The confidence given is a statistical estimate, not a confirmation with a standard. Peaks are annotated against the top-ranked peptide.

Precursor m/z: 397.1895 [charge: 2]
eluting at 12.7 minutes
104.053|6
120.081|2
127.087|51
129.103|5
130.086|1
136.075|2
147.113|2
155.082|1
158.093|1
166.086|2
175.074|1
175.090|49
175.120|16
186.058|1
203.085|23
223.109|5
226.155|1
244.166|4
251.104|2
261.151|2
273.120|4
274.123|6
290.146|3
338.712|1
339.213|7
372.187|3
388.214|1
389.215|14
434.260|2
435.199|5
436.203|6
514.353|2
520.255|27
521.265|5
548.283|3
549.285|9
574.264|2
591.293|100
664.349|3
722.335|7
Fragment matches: {"175.120": "y1+", "290.146": "y2+", "389.215": "y3+", "520.255": "y4+", "591.293": "y5+", "722.335": "y6+", "203.085": "b2+", "274.123": "b3+", "158.093": "y1-NH3+", "273.120": "y2-NH3+", "372.187": "y3-NH3+", "574.264": "y5-NH3+", "175.090": "a2+", "104.053": "immonium M"}
Best candidate: AMAMVDR 99%
Theoretical neutral mass: 792.3622 Da; Share of listed intensity explained: 67%; Bond coverage: 6 of 6; Species: Methanococcus maripaludis

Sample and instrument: Species listed for the study: Nitratidesulfovibrio vulgaris str. Hildenborough and Methanococcus maripaludis S2. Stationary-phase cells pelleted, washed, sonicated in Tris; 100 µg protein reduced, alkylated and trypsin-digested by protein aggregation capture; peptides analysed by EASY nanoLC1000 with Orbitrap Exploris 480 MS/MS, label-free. Sample conditions: treatment: monoculture; material: whole cells; medium: CCMA medium, anaerobic, 37 °C; time: stationary phase. The proteins underwent trypsin digestion. Fragmentation by HCD; spectra measured on Orbitrap Exploris 480.